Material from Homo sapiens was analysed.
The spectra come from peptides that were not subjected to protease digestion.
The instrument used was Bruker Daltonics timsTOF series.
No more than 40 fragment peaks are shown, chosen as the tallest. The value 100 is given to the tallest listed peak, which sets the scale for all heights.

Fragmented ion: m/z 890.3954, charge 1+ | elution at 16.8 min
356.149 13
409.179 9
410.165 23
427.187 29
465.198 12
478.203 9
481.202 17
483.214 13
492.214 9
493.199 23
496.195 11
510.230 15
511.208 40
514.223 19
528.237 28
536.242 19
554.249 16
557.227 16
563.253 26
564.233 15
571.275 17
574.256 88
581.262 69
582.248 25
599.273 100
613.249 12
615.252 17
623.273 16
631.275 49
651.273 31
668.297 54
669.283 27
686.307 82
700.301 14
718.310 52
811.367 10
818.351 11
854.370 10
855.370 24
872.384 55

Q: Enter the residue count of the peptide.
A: Length: 9 residues.

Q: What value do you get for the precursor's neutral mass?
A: The expression (m/z − 1.00728) × 1 evaluates to 889.388 Da.

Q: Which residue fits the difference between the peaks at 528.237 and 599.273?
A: Here the gap is 71.036, a match for alanine (A) with its residue mass of 71.037.

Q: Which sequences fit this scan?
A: ATSGPNASW - firm, 99%

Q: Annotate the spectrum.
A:
  574.256 y5
  631.275 y6
  718.310 y7
  528.237 b6
  599.273 b7
  686.307 b8
  557.227 y5-NH3
  700.301 y7-H2O
  510.230 b6-H2O
  511.208 b6-NH3
  581.262 b7-H2O
  582.248 b7-NH3
  668.297 b8-H2O
  669.283 b8-NH3
  571.275 a7
  872.384 prec-H2O
  356.149 internal SGPN

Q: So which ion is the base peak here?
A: m/z 599.273 is identified as b7, representing the first 7 residues (ATSGPNA), charge 1+.

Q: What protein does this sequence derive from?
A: KiSS-1 receptor (KISS1R, Q969F8), residues 5 to 13.

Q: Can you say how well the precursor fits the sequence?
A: Taking 890.4003 as the calculated m/z, the error equals -5.5 ppm.

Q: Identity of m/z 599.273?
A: That peak, m/z 599.273, is b7: the first 7 residues (ATSGPNA), charge 1+.